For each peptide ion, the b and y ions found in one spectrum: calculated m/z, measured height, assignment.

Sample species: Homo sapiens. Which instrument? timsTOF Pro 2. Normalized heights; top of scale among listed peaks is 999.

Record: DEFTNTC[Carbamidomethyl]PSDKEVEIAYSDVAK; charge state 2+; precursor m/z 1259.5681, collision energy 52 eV
317.218	801	y3
493.193	944	b4
519.277	999	y5
708.284	692	b6
995.504	680	y9
1351.710	384	y12
1523.632	99	b13

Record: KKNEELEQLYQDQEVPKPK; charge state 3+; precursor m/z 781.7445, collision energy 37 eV
372.261	524	y3
469.313	426	y4
470.759	786	y8^2
500.259	786	b8^2
500.283	505	b4
534.788	639	y9^2
556.801	682	b9^2
568.382	396	y5
616.320	999	y10^2
629.325	451	b5
638.333	664	b10^2
672.862	487	y11^2
697.424	688	y6
702.362	719	b11^2
742.409	451	b6
801.412	560	y13^2
825.483	335	y7
871.452	682	b7
888.426	536	b14^2
922.475	500	y15^2
937.960	305	b15^2
940.510	639	y8
986.997	372	y16^2
999.511	554	b8
1044.018	292	y17^2
1050.534	414	b17^2
1068.568	627	y9
1112.595	505	b9
1231.632	493	y10
1275.658	426	b10

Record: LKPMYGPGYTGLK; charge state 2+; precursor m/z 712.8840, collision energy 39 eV
581.329	404	y5
638.351	999	y6
735.404	911	y7
792.425	514	y8
955.488	191	y9
1086.529	676	y10
1183.582	382	y11

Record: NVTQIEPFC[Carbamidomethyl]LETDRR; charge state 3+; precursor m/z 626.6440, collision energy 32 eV
443.225	760	b4
547.295	367	y4
548.764	931	y8^2
597.290	973	y9^2
661.812	768	y10^2
718.354	999	y11^2
782.383	760	y12^2
832.907	854	y13^2

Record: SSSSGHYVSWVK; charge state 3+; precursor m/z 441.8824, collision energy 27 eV
519.293	290	y4
531.772	879	y9^2
575.288	785	y10^2
618.361	999	y5
781.424	529	y6
892.380	504	b9